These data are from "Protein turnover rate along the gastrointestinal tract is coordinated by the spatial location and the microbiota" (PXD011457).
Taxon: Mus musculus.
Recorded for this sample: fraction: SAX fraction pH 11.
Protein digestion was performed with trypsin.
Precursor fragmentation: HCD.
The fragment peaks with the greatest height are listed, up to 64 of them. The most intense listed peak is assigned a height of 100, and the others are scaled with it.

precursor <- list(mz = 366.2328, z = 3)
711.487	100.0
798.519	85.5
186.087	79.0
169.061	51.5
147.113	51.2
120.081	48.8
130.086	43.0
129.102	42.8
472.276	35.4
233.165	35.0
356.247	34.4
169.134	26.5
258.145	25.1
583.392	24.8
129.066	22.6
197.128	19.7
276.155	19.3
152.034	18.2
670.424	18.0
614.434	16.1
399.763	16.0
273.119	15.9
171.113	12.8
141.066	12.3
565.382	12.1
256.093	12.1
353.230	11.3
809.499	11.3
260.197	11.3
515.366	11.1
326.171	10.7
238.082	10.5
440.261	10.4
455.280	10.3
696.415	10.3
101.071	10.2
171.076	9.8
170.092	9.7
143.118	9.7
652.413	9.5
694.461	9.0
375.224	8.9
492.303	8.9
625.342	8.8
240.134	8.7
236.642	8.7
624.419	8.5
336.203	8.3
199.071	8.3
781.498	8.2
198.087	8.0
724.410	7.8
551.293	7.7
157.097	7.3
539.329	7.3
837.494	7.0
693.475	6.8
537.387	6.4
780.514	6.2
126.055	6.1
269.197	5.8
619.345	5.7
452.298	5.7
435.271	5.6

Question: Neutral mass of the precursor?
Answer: In daltons, 1095.677, from (m/z − 1.00728) × 3.

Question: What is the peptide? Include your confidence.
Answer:
#1 IGQSPVRVLK: 0.99

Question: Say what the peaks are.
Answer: y1 (147.11) | y2 (260.20) | y4 (515.37) | y5 (614.43) | y6 (711.49) | y6²⁺ (356.25) | y7 (798.52) | y7²⁺ (399.76) | y9²⁺ (492.30) | b2 (171.11) | b8 (837.49) | y1-H2O (129.10) | y1-NH3 (130.09) | y6-NH3 (694.46) | y7-H2O (780.51) | y7-NH3 (781.50) | y8-NH3²⁺ (455.28) | a2 (143.12) | a8 (809.50) | internal GQS (273.12) | internal PVR (353.23) | internal SPVR (440.26) | internal PVRV (452.30) | internal PVRVL (565.38) | Q immonium (101.07)

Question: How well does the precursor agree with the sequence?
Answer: Theory gives m/z 366.2328; the error is then +0.1 ppm.

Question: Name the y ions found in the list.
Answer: y1, y2, y4, y5, y6, y7 and y9.